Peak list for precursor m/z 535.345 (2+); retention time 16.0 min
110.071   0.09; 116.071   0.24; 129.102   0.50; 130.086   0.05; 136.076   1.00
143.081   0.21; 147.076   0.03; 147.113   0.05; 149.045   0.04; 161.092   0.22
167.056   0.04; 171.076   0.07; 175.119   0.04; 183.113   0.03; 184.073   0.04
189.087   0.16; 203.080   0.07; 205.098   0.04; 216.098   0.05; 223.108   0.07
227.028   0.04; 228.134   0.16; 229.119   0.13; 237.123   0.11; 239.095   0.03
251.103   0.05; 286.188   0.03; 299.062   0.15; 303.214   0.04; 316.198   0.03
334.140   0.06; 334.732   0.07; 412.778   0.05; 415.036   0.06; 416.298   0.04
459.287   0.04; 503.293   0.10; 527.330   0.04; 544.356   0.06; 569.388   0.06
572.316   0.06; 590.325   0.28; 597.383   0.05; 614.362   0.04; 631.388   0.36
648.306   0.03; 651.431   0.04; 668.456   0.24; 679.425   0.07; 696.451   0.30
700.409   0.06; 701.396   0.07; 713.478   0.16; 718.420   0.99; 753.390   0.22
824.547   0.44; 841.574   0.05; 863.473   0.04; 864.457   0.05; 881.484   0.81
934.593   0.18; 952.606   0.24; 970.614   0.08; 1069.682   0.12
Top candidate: KLRQAVKQV
Chance of being right: 99%
Calculated monoisotopic mass: 1068.6768 Da
Explained intensity: 22%
Backbone bonds with an ion: 4 of 8
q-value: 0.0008
From protein: Nicotinamide N-methyltransferase (NNMT, P40261)
Identified fragments:
110.071   0.09 unassigned; 116.071   0.24 unassigned; 129.102   0.50 unassigned; 130.086   0.05 unassigned; 136.076   1.00 unassigned
143.081   0.21 unassigned; 147.076   0.03 unassigned; 147.113   0.05 unassigned; 149.045   0.04 unassigned; 161.092   0.22 unassigned
167.056   0.04 unassigned; 171.076   0.07 unassigned; 175.119   0.04 unassigned; 183.113   0.03 unassigned; 184.073   0.04 unassigned
189.087   0.16 unassigned; 203.080   0.07 unassigned; 205.098   0.04 unassigned; 216.098   0.05 unassigned; 223.108   0.07 unassigned
227.028   0.04 unassigned; 228.134   0.16 y2-H2O; 229.119   0.13 y2-NH3; 237.123   0.11 unassigned; 239.095   0.03 unassigned
251.103   0.05 unassigned; 286.188   0.03 unassigned; 299.062   0.15 unassigned; 303.214   0.04 unassigned; 316.198   0.03 unassigned
334.140   0.06 unassigned; 334.732   0.07 unassigned; 412.778   0.05 b7^2; 415.036   0.06 unassigned; 416.298   0.04 unassigned
459.287   0.04 unassigned; 503.293   0.10 unassigned; 527.330   0.04 unassigned; 544.356   0.06 unassigned; 569.388   0.06 a5
572.316   0.06 unassigned; 590.325   0.28 unassigned; 597.383   0.05 b5; 614.362   0.04 unassigned; 631.388   0.36 unassigned
648.306   0.03 unassigned; 651.431   0.04 unassigned; 668.456   0.24 a6; 679.425   0.07 b6-NH3; 696.451   0.30 b6
700.409   0.06 unassigned; 701.396   0.07 unassigned; 713.478   0.16 unassigned; 718.420   0.99 unassigned; 753.390   0.22 unassigned
824.547   0.44 b7; 841.574   0.05 unassigned; 863.473   0.04 unassigned; 864.457   0.05 unassigned; 881.484   0.81 unassigned
934.593   0.18 b8-H2O; 952.606   0.24 b8; 970.614   0.08 unassigned; 1069.682   0.12 precursor

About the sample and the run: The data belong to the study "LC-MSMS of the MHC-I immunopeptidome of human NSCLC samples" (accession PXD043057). The sample was taken from Homo sapiens. Recorded for this sample: material: lung tumor tissue; clinical group: non-small cell lung carcinoma; extract: MHC class I immunoprecipitation (W6/32), eluted peptides. Which protease was used? None; the peptides were measured undigested. MS instrument: orbitrap.